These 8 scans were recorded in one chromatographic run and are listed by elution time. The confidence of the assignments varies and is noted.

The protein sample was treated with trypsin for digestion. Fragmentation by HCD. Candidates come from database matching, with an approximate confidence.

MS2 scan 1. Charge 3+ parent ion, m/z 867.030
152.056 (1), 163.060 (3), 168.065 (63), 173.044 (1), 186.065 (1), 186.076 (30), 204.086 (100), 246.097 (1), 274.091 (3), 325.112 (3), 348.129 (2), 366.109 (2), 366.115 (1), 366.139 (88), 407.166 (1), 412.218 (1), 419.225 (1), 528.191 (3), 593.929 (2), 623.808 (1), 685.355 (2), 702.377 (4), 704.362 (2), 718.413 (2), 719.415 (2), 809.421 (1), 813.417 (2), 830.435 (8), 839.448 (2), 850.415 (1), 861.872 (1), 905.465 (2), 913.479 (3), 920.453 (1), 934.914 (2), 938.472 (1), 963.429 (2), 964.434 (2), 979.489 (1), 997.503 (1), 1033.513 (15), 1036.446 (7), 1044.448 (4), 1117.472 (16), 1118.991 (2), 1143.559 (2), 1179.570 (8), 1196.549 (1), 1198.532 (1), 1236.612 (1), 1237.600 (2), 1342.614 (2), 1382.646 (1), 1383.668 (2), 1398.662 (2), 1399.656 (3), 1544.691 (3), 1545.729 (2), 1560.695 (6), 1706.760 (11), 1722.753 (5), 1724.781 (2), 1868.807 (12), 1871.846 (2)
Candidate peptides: none found
Precursor neutral mass: 2598.068 Da

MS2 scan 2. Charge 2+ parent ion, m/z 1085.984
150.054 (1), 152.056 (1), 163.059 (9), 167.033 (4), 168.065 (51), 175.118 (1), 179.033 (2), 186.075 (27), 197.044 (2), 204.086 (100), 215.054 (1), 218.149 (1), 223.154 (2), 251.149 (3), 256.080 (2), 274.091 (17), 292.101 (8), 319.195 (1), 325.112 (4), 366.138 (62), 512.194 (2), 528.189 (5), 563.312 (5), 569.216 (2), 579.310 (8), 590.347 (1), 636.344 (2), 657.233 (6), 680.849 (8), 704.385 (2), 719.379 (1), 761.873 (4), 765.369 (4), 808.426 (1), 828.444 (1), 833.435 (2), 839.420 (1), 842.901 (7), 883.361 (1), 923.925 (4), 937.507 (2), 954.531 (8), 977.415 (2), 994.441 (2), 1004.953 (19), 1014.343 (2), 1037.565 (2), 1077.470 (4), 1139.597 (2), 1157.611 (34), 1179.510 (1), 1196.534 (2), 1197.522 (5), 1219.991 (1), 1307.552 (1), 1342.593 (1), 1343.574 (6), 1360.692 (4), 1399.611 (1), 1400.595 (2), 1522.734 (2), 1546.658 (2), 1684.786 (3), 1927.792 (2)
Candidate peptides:
1. HLNGTITAK with an N-glycan of about 1216 Da, composition not settled (strong, 90%)
Precursor neutral mass: 2169.953 Da
Interpreted peaks:
150.054 1 n/a
152.056 1 n/a
163.059 9 n/a
167.033 4 n/a
168.065 51 oxonium HexNAc-2H2O
175.118 1 n/a
179.033 2 n/a
186.075 27 oxonium HexNAc-H2O
197.044 2 n/a
204.086 100 oxonium HexNAc
215.054 1 n/a
218.149 1 y2
223.154 2 a2
251.149 3 b2
256.080 2 n/a
274.091 17 n/a
292.101 8 n/a
319.195 1 y3
325.112 4 n/a
366.138 62 oxonium HexHexNAc
512.194 2 n/a
528.189 5 oxonium Hex2HexNAc
563.312 5 n/a
569.216 2 n/a
579.310 8 Y1^2+
590.347 1 y6
636.344 2 b6
657.233 6 n/a
680.849 8 Y2^2+
704.385 2 y7
719.379 1 b7-H2O
761.873 4 Y3^2+
765.369 4 n/a
808.426 1 b8
828.444 1 n/a
833.435 2 n/a
839.420 1 n/a
842.901 7 Y4^2+
883.361 1 n/a
923.925 4 Y5^2+
937.507 2 n/a
954.531 8 Y0
977.415 2 n/a
994.441 2 n/a
1004.953 19 n/a
1014.343 2 n/a
1037.565 2 n/a
1077.470 4 n/a
1139.597 2 n/a
1157.611 34 Y1
1179.510 1 n/a
1196.534 2 n/a
1197.522 5 n/a
1219.991 1 n/a
1307.552 1 n/a
1342.593 1 n/a
1343.574 6 n/a
1360.692 4 Y2
1399.611 1 n/a
1400.595 2 n/a
1522.734 2 Y3
1546.658 2 n/a
1684.786 3 Y4
1927.792 2 n/a

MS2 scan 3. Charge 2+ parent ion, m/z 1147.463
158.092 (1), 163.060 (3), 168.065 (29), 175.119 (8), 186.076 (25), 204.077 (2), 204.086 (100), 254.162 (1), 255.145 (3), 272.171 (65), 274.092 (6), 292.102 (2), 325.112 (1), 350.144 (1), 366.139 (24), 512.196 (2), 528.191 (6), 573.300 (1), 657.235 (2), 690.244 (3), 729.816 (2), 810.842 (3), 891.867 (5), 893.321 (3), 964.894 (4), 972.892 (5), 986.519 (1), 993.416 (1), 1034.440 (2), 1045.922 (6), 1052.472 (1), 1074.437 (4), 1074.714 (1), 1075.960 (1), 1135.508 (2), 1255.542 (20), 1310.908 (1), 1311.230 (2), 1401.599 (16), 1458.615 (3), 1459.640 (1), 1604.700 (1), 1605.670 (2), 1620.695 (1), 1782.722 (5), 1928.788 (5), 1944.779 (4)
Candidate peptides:
1. SYNDSVDPR plus an N-glycan near 1241 Da; its composition is open (strong, 90%)
Precursor neutral mass: 2292.911 Da
Interpreted peaks:
158.092 1 y1-NH3
163.060 3 n/a
168.065 29 oxonium HexNAc-2H2O
175.119 8 y1
186.076 25 oxonium HexNAc-H2O
204.077 2 n/a
204.086 100 oxonium HexNAc
254.162 1 y2-H2O
255.145 3 y2-NH3
272.171 65 y2
274.092 6 n/a
292.102 2 n/a
325.112 1 n/a
350.144 1 n/a
366.139 24 oxonium HexHexNAc
512.196 2 oxonium HexHexNAcFuc
528.191 6 oxonium Hex2HexNAc
573.300 1 y5
657.235 2 n/a
690.244 3 n/a
729.816 2 Y2^2+
810.842 3 Y3^2+
891.867 5 Y4^2+
893.321 3 n/a
964.894 4 n/a
972.892 5 Y5^2+
986.519 1 n/a
993.416 1 n/a
1034.440 2 n/a
1045.922 6 n/a
1052.472 1 Y0
1074.437 4 n/a
1074.714 1 n/a
1075.960 1 n/a
1135.508 2 n/a
1255.542 20 Y1
1310.908 1 n/a
1311.230 2 n/a
1401.599 16 Y1+Fuc
1458.615 3 Y2
1459.640 1 n/a
1604.700 1 Y2+Fuc
1605.670 2 n/a
1620.695 1 Y3
1782.722 5 Y4
1928.788 5 n/a
1944.779 4 Y5

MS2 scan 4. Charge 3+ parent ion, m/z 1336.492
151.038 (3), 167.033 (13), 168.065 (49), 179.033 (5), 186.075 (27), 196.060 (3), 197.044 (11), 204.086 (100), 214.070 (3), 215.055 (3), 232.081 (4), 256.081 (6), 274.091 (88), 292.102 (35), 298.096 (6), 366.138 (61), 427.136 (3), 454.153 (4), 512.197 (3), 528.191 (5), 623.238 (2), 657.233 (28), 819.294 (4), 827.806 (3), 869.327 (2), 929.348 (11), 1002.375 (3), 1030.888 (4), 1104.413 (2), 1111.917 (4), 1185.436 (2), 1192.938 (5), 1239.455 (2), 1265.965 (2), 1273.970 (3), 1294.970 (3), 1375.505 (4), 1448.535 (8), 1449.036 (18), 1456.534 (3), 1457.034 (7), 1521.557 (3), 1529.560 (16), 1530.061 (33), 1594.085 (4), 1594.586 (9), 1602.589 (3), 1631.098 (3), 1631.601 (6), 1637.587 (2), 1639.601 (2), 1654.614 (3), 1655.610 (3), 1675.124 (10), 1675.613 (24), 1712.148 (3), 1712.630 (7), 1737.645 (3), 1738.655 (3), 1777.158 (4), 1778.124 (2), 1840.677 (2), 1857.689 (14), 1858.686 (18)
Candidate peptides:
1. C[Carbamidomethyl]HEGN[Glycan:HexNAc4Hex5Fuc1NeuAc2]GTFEC[Carbamidomethyl]GAC[Carbamidomethyl]R as its M+2 isotope (strong, 90%)
PTMs: carbamidomethylation on C1, an N-glycan of composition HexNAc4Hex5Fuc1NeuAc2 on N5, carbamidomethylation on C10 and carbamidomethylation on C13 | Calculated monoisotopic mass: 4004.4386 Da | Bond coverage: 3 of 13 | Precursor neutral mass: 4006.454 Da (M+2 peak)
Interpreted peaks:
151.038 3 n/a
167.033 13 n/a
168.065 49 oxonium HexNAc-2H2O
179.033 5 n/a
186.075 27 oxonium HexNAc-H2O
196.060 3 n/a
197.044 11 n/a
204.086 100 oxonium HexNAc
214.070 3 b3^2+
215.055 3 n/a
232.081 4 n/a
256.081 6 n/a
274.091 88 oxonium NeuAc-H2O
292.102 35 oxonium NeuAc
298.096 6 b2
366.138 61 oxonium HexHexNAc
427.136 3 b3
454.153 4 n/a
512.197 3 oxonium HexHexNAcFuc
528.191 5 oxonium Hex2HexNAc
623.238 2 y5
657.233 28 oxonium HexHexNAcNeuAc
819.294 4 n/a
827.806 3 Y0^2+
869.327 2 n/a
929.348 11 Y1^2+
1002.375 3 Y1+Fuc^2+
1030.888 4 Y2^2+
1104.413 2 n/a
1111.917 4 Y3^2+
1185.436 2 n/a
1192.938 5 Y4^2+
1239.455 2 n/a
1265.965 2 n/a
1273.970 3 Y5^2+
1294.970 3 n/a
1375.505 4 n/a
1448.535 8 n/a
1449.036 18 n/a
1456.534 3 n/a
1457.034 7 n/a
1521.557 3 n/a
1529.560 16 n/a
1530.061 33 n/a
1594.085 4 n/a
1594.586 9 n/a
1602.589 3 n/a
1631.098 3 n/a
1631.601 6 n/a
1637.587 2 n/a
1639.601 2 n/a
1654.614 3 Y0
1655.610 3 Y0 isotope
1675.124 10 n/a
1675.613 24 n/a
1712.148 3 n/a
1712.630 7 n/a
1737.645 3 n/a
1738.655 3 n/a
1777.158 4 n/a
1778.124 2 n/a
1840.677 2 n/a
1857.689 14 Y1
1858.686 18 Y1 isotope

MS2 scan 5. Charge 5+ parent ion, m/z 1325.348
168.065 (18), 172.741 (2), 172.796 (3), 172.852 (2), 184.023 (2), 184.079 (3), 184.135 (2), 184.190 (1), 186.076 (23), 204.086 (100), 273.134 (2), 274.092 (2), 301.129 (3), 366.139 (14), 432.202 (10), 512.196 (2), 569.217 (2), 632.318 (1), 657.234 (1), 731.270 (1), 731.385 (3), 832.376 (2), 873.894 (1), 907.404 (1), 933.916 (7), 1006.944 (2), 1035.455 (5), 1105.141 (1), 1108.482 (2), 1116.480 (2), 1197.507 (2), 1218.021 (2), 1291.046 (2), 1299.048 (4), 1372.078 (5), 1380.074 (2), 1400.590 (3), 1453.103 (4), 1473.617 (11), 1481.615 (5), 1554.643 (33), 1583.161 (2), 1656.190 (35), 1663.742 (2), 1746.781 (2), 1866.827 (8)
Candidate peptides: no confident match
Precursor neutral mass: 6621.704 Da

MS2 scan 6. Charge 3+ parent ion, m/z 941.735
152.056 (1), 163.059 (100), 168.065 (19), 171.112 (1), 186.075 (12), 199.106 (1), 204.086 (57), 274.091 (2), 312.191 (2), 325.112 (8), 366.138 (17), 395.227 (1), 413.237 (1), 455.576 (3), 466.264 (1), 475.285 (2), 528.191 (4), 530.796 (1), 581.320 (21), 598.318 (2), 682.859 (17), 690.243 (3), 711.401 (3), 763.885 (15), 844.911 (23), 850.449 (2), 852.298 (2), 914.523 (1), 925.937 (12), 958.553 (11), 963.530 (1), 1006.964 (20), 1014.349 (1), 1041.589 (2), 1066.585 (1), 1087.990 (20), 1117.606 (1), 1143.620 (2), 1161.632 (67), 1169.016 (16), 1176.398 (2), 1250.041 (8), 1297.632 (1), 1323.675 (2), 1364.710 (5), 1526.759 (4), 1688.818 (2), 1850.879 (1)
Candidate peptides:
1. TPLTAN[Glycan:HexNAc2Hex9]ITK (strong, 90%)
PTMs: an N-glycan of composition HexNAc2Hex9 on N6 | Calculated monoisotopic mass: 2822.1837 Da | Bond coverage: 6 of 8 | Precursor neutral mass: 2822.183 Da
Interpreted peaks:
152.056 1 n/a
163.059 100 n/a
168.065 19 oxonium HexNAc-2H2O
171.112 1 a2
186.075 12 oxonium HexNAc-H2O
199.106 1 b2
204.086 57 oxonium HexNAc
274.091 2 n/a
312.191 2 b3
325.112 8 n/a
366.138 17 oxonium HexHexNAc
395.227 1 b4-H2O
413.237 1 b4
455.576 3 Y2^3+
466.264 1 b5-H2O
475.285 2 y4
528.191 4 oxonium Hex2HexNAc
530.796 1 n/a
581.320 21 Y1^2+
598.318 2 b6
682.859 17 Y2^2+
690.243 3 n/a
711.401 3 b7
763.885 15 Y3^2+
844.911 23 Y4^2+
850.449 2 n/a
852.298 2 n/a
914.523 1 n/a
925.937 12 Y5^2+
958.553 11 Y0
963.530 1 n/a
1006.964 20 n/a
1014.349 1 n/a
1041.589 2 n/a
1066.585 1 n/a
1087.990 20 n/a
1117.606 1 n/a
1143.620 2 n/a
1161.632 67 Y1
1169.016 16 n/a
1176.398 2 n/a
1250.041 8 n/a
1297.632 1 n/a
1323.675 2 n/a
1364.710 5 Y2
1526.759 4 Y3
1688.818 2 Y4
1850.879 1 Y5

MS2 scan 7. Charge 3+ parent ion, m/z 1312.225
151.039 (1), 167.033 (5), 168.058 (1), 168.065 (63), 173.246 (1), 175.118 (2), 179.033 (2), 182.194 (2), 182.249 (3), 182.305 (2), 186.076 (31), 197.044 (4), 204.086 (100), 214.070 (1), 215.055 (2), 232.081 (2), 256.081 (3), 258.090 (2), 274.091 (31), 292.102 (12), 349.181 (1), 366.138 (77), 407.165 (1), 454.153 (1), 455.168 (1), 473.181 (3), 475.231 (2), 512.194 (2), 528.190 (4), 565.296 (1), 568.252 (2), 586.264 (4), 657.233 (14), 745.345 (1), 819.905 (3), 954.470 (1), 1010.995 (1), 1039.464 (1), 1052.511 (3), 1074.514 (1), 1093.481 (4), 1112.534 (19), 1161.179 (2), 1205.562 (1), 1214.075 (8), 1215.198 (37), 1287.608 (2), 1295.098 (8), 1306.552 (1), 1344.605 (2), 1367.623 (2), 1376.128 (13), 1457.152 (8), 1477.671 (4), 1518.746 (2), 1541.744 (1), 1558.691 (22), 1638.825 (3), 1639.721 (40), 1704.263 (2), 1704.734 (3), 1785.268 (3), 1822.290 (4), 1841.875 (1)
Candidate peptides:
1. IPC[Carbamidomethyl]SQPPQIEHGTINSSR with an N-glycan of about 1914 Da, composition not settled (strong, 90%)
Precursor neutral mass: 3933.653 Da
Interpreted peaks:
151.039 1 n/a
167.033 5 n/a
168.058 1 n/a
168.065 63 oxonium HexNAc-2H2O
173.246 1 n/a
175.118 2 y1
179.033 2 n/a
182.194 2 n/a
182.249 3 n/a
182.305 2 n/a
186.076 31 oxonium HexNAc-H2O
197.044 4 n/a
204.086 100 oxonium HexNAc
214.070 1 n/a
215.055 2 n/a
232.081 2 n/a
256.081 3 n/a
258.090 2 int PC[Carbamidomethyl]
274.091 31 oxonium NeuAc-H2O
292.102 12 oxonium NeuAc
349.181 1 y3
366.138 77 oxonium HexHexNAc
407.165 1 n/a
454.153 1 n/a
455.168 1 n/a
473.181 3 int PC[Carbamidomethyl]SQ
475.231 2 n/a
512.194 2 n/a
528.190 4 oxonium Hex2HexNAc
565.296 1 int PPQIE
568.252 2 b5-H2O
586.264 4 b5
657.233 14 oxonium HexHexNAcNeuAc
745.345 1 n/a
819.905 3 n/a
954.470 1 n/a
1010.995 1 Y0^2+
1039.464 1 n/a
1052.511 3 n/a
1074.514 1 n/a
1093.481 4 n/a
1112.534 19 Y1^2+
1161.179 2 n/a
1205.562 1 n/a
1214.075 8 Y2^2+
1215.198 37 n/a
1287.608 2 b11
1295.098 8 Y3^2+
1306.552 1 n/a
1344.605 2 n/a
1367.623 2 n/a
1376.128 13 Y4^2+
1457.152 8 Y5^2+
1477.671 4 n/a
1518.746 2 n/a
1541.744 1 b14-NH3
1558.691 22 n/a
1638.825 3 n/a
1639.721 40 n/a
1704.263 2 n/a
1704.734 3 n/a
1785.268 3 n/a
1822.290 4 n/a
1841.875 1 n/a

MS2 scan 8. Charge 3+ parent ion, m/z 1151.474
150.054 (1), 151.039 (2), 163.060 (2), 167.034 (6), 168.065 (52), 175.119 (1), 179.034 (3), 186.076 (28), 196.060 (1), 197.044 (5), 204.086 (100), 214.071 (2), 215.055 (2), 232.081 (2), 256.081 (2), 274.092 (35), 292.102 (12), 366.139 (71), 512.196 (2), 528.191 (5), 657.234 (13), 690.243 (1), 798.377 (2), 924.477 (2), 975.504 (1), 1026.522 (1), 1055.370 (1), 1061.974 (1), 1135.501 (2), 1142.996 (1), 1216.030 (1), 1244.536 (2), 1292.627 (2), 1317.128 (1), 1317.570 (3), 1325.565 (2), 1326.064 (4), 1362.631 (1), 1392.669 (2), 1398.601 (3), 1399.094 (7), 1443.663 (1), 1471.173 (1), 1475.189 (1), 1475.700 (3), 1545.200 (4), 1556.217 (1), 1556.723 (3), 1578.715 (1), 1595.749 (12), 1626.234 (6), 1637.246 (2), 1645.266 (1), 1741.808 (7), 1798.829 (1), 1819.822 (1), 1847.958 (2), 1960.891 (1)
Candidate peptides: no reliable match
Precursor neutral mass: 3451.400 Da